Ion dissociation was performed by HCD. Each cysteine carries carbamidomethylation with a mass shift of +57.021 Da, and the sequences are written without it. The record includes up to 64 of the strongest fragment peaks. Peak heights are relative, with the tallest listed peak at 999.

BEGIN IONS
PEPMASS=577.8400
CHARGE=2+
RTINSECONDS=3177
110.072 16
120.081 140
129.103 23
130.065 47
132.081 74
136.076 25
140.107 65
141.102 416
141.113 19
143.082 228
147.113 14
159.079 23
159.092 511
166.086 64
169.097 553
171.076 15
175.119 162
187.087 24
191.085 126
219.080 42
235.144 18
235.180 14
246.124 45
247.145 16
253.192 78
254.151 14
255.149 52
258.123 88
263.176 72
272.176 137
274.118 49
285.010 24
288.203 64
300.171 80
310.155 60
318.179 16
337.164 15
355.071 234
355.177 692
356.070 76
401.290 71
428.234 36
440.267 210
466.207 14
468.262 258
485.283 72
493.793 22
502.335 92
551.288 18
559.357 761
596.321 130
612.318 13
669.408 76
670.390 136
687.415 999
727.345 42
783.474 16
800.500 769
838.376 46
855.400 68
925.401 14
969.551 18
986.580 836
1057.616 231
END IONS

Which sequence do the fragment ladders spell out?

Precursor at m/z 577.8400 and 2+, hence neutral mass 1153.665 Da.

y fragments, read from the C-terminus, starting with one water and one proton (19.018):
y1 175.119: +156.101 = R
y2 288.203: +113.084 = L/I
y3 401.290: +113.087 = L/I
y4 502.335: +101.045 = T
y5 559.357: +57.022 = G
y6 687.415: +128.058 = Q
y7 800.500: +113.085 = L/I
y8 986.580: +186.080 = W
y9 1057.616: +71.036 = A
Step from the final y ion to the whole peptide (MH+): 97.06 = P

Reading the b ions from the N-terminus, with a proton (1.007) as the start:
b2 169.097: +168.090 = a mass that would fit A + P
b3 355.177: +186.080 = W
b4 468.262: +113.085 = L/I
b5 596.321: +128.059 = Q

The peptide PAWLQGTLLR is the match, with a theoretical mass of 1153.661 Da. The masses do not tell L from I, so that choice is not read from the ladders.

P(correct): 0.99
Interpreted peaks: 141.102 is a2, 159.092 is imm W, 169.097 is b2, 175.119 is y1, 258.123 is AW internal, 272.176 is WL-CO internal, 288.203 is y2, 300.171 is WL internal, 337.164 is b3-H2O, 355.177 is b3, 401.290 is y3, 440.267 is a4, 468.262 is b4, 485.283 is y8-NH3(2+), 493.793 is y8(2+), 502.335 is y4, 559.357 is y5, 596.321 is b5, 669.408 is y6-H2O, 670.390 is y6-NH3, 687.415 is y6, 783.474 is y7-NH3, 800.500 is y7, 969.551 is y8-NH3, 986.580 is y8, 1057.616 is y9